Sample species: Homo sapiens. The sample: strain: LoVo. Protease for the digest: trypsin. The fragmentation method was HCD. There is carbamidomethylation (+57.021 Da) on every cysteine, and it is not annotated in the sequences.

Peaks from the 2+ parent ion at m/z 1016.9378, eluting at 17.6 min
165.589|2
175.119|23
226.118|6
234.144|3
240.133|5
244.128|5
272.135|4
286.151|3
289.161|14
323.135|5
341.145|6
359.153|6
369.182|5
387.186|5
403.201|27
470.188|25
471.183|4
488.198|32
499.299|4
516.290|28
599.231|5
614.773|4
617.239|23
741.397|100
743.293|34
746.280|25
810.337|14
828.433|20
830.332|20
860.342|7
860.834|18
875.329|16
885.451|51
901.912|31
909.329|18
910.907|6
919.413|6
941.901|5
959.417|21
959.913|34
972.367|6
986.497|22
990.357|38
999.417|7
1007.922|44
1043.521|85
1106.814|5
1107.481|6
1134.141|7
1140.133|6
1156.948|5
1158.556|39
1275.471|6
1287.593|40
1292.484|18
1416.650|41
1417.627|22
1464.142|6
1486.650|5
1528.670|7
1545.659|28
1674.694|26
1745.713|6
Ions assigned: [(175.119, "y1+ +R"), (289.161, "y2+ +N"), (403.201, "y3+ +N"), (516.290, "y4+ +L"), (741.397, "y6+ +PQ"), (828.433, "y7+ +S"), (885.451, "y8+ +G"), (986.497, "y9+ +T"), (1043.521, "y10+ +G"), (1158.556, "y11+ +D"), (1287.593, "y12+ +E"), (1416.650, "y13+ +E"), (1545.659, "y14+ +E"), (1674.694, "y15+ +E"), (901.912, "y16++ +K"), (959.417, "y17++ +D"), (359.153, "b3+ +DDK"), (488.198, "b4+ +E"), (617.239, "b5+ +E"), (746.280, "b6+ +E"), (875.329, "b7+ +E"), (990.357, "b8+ +D"), (1292.484, "b12+"), (272.135, "y2-NH3+"), (1528.670, "y14-NH3+"), (341.145, "b3-H2O+"), (470.188, "b4-H2O+"), (599.231, "b5-H2O+"), (1275.471, "b12-NH3+"), (1007.922, "precursor-H2O++"), (226.118, "int PQ"), (244.128, "int DK"), (387.186, "int KEE"), (959.913, "y17++ 13C")]
Peptide candidates:
#1 DDKEEEEDGTGSPQLNNR	firm, 99%
Modifications: none
Elemental formula: C79H125N25O38
Calculated monoisotopic mass: 2031.8617 Da
Error: -0.3 ppm
Bonds covered: 16 of 17
Stretches of unproven order: P13-Q14